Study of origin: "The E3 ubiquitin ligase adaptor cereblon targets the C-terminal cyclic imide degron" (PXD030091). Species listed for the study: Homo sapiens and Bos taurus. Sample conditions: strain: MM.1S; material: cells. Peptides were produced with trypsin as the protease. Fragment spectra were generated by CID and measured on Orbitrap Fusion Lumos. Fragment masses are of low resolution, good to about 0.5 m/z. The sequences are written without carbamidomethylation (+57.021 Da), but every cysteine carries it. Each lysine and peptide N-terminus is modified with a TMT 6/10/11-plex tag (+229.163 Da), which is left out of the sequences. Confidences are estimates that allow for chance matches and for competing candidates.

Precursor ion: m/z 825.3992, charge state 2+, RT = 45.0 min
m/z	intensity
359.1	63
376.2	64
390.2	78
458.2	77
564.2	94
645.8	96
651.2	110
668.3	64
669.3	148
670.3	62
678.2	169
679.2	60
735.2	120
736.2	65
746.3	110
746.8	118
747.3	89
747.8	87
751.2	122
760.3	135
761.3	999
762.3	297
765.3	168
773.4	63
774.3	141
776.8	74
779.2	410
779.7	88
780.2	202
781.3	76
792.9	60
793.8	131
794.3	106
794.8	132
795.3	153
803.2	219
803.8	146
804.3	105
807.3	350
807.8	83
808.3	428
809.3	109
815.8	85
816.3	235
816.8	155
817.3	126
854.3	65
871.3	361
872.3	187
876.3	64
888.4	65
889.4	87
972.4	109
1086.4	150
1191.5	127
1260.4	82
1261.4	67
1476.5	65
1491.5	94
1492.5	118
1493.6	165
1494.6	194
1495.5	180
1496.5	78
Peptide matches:
1. CSSNTPPLTCQR | near certain, 99%
PTMs: only the fixed ones
Monoisotopic mass: 1648.7864 Da
Bonds covered: 4 of 11
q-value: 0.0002
From protein: Tumor necrosis factor receptor superfamily member 17 (TNFRSF17, Q02223)
Observed mass: 1648.784 Da
Order not fixed by the main ion series: S2-N4, P7-R12
Marked peaks:
774.3: y6
871.3: y7
972.4: y8
1260.4: y11
390.2: b1
678.2: b4
779.2: b5
876.3: b6
854.3: y7-NH3
761.3: b5-H2O
751.2: a5
564.2: y4 or b3
1086.4: y9 or b8
816.3: precursor-H2O(2+)
679.2: b4 iso1
762.3: b5-H2O iso1
872.3: y7 iso1
1261.4: y11 iso1